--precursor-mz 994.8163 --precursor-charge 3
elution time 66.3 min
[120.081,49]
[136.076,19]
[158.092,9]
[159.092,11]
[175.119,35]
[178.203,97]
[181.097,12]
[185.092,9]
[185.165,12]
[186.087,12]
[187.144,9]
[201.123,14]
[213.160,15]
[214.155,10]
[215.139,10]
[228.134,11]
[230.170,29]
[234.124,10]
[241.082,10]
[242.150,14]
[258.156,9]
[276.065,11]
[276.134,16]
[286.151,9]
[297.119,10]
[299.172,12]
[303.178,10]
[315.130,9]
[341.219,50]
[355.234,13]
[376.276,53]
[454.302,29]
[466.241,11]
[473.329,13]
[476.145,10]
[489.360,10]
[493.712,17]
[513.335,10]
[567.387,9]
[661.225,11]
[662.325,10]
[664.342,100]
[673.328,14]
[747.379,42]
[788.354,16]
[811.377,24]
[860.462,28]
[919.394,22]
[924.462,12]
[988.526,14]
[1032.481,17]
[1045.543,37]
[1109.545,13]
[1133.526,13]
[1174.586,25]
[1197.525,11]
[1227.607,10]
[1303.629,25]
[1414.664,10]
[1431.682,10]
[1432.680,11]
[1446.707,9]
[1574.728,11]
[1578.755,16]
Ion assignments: 175.119 [y1 +R] | 303.178 [y2 +Q] | 466.241 [y3 +Y] | 664.342 [y5 +PT] | 811.377 [y6 +M[Oxidation]] | 924.462 [y7 +I] | 1109.545 [y9 +GQ] | 213.160 [b2 +IV] | 341.219 [b3 +Q] | 454.302 [b4 +L] | 567.387 [b5 +L] | 1227.607 [b11] | 158.092 [y1-NH3] | 286.151 [y2-NH3] | 747.379 [y6-CH4SO] | 860.462 [y7-CH4SO] | 988.526 [y8-CH4SO] | 1045.543 [y9-CH4SO] | 1174.586 [y10-CH4SO] | 1303.629 [y11-CH4SO] | 1431.682 [y12-CH4SO] | 1578.755 [y13-CH4SO] | 185.165 [a2] | 297.119 [internal EGQ-H2O] | 299.172 [internal LGQ] | 315.130 [internal EGQ] | 355.234 [internal QLL] | 476.145 [internal C[Carbamidomethyl]DAE] | 120.081 [immonium F] | 136.076 [immonium Y] | 1432.680 [y12-CH4SO isotope]
Best hit: IVQLLGQC[Carbamidomethyl]DAEIFQEEGQIM[Oxidation]PTYQR (confidence 99%)
Calculated mass: 2981.4263 Da
Precursor error: +0.3 ppm
Share of listed intensity explained: 56%
Bonds covered: 12 of 24
Source protein: Glucokinase regulatory protein (Gckr, Q91X44)
Position in protein: 49-73
Taxon: Mus musculus
Observed mass: 2981.427 Da

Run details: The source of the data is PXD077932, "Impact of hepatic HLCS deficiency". The analysed material came from Mus musculus. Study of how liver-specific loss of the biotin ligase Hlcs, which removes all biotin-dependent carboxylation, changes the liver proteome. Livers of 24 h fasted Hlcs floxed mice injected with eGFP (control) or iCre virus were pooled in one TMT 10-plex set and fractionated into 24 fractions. Conditions of this sample: run type: fraction series; material: liver; genotype: Hlcs floxed; time: 24 h fasted; tmt mix: eGFP-injected control and iCre-injected Hlcs liver knockout; fraction: 16. Proteolysis: trypsin. Instrument and fragmentation method: Orbitrap Fusion Lumos, HCD.